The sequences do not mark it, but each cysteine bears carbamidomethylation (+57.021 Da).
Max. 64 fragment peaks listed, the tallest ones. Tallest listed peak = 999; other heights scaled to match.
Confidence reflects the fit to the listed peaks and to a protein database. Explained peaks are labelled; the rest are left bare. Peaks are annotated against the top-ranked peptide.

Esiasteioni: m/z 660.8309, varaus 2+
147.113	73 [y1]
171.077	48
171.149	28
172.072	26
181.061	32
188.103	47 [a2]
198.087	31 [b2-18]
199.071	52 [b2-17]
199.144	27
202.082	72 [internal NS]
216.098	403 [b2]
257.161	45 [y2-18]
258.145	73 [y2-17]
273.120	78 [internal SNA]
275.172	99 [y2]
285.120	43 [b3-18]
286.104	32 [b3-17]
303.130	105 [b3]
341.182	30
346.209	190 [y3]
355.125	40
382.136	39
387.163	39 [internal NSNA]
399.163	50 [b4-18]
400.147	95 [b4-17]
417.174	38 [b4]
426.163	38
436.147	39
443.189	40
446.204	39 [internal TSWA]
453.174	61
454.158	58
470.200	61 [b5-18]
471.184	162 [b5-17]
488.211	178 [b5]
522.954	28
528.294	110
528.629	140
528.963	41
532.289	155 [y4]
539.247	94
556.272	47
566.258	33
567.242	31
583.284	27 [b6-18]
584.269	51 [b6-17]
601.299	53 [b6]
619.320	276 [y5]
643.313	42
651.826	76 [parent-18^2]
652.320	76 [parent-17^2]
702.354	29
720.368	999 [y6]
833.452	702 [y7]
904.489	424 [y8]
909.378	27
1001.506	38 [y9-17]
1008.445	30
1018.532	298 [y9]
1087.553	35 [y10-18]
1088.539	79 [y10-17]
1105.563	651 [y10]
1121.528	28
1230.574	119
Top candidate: TNSNAITSWAQK (99%)
Monoisotopic mass: 1319.6470 Da; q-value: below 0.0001; Source protein: M-phase phosphoprotein 9 (MPHOSPH9, Q99550); Protein positions: 289-300; Taxon: Homo sapiens; Neutral mass: 1319.647 Da

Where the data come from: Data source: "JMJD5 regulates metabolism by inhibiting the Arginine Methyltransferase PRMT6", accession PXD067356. Species in the dataset: Homo sapiens and Mus musculus. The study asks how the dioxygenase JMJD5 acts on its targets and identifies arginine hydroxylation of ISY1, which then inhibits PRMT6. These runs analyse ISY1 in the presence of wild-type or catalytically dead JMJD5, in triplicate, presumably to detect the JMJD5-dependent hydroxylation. Recorded for this sample: genotype: JMJD5 wild type. Enzyme used for proteolysis: trypsin. Spectra were acquired by HCD fragmentation; the instrument was Orbitrap Fusion Lumos.